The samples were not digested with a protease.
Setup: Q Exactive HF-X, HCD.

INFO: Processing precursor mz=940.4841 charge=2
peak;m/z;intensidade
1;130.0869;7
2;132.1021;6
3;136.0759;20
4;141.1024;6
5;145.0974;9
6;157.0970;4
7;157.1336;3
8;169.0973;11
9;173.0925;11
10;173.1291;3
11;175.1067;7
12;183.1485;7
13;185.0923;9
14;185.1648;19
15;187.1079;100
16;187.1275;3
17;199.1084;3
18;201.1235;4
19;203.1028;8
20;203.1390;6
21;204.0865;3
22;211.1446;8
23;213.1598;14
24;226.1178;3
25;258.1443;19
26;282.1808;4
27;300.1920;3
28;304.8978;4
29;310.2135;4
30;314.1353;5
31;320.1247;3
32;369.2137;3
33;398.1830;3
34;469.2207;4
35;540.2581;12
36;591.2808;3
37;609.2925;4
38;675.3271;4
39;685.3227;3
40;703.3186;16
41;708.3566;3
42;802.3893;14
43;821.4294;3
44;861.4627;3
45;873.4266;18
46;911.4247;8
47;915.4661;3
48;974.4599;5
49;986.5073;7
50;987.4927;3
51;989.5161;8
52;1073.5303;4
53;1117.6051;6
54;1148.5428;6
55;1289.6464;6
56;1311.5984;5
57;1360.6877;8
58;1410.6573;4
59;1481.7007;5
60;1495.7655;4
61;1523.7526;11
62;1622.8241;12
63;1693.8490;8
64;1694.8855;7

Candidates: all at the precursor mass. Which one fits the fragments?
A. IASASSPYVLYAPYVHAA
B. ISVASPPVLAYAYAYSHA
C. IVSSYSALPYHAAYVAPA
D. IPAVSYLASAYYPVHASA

The answer is IVSSYSALPYHAAYVAPA, option C. The counts of b and y ions that match are 1 for A, 2 for B, 10 for C and 3 for D.

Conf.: very strong
Peak assignments: 187.11 [y2], 258.14 [y3], 213.16 [b2], 300.19 [b3], 708.36 [b7], 1289.65 [b12], 1360.69 [b13], 1523.75 [b14], 1622.82 [b15], 1693.85 [b16], 169.10 [y2-H2O], 282.18 [b3-H2O], 369.21 [b4-H2O], 185.16 [a2], 1495.77 [a14], 183.15 [internal-LP-CO], 211.14 [internal-LP], 398.18 [internal-PYH], 469.22 [internal-PYHA], 540.26 [internal-PYHAA], 703.32 [internal-PYHAAY], 136.08 [immonium Y]